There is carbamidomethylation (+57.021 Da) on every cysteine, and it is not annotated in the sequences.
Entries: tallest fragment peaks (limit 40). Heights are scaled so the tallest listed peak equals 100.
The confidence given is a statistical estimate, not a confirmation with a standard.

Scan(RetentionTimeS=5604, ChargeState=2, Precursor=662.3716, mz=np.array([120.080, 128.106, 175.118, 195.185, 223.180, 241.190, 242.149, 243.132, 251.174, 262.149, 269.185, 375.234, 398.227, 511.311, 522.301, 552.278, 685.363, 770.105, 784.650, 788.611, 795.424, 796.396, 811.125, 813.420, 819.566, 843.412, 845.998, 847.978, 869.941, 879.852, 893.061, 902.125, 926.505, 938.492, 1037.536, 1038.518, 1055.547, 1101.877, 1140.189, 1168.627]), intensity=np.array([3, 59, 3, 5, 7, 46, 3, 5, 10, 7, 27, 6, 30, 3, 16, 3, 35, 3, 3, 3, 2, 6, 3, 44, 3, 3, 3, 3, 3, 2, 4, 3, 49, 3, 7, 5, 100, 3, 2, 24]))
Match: [Acetyl]-LLELQYFISR (99%)
Formula: C63H98N14O17 | Calculated monoisotopic mass: 1322.7234 Da | Error: +3.9 ppm | Intensity explained: 90% | Protein: Golgi apparatus protein 1 (GLG1, Q92896) | Protein positions: 546-555 | Species: Homo sapiens | Neutral mass: 1322.729 Da
Marked peaks: immonium F = 120.080; a1 = 128.106; y1 = 175.118; a2 = 241.190; int(LQ) = 242.149; int(LE) = 243.132; b2-H2O = 251.174; y2 = 262.149; b2 = 269.185; y3 = 375.234; b3 = 398.227; b4 = 511.311; y4 = 522.301; int(LQYF) = 552.278; y5 = 685.363; y6-NH3 = 796.396; y6 = 813.420; y7 = 926.505; y8-H2O = 1037.536; y8-NH3 = 1038.518; y8 = 1055.547; y9 = 1168.627

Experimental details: Origin (species): Homo sapiens. Digestion protease: trypsin. The fragments were produced by HCD.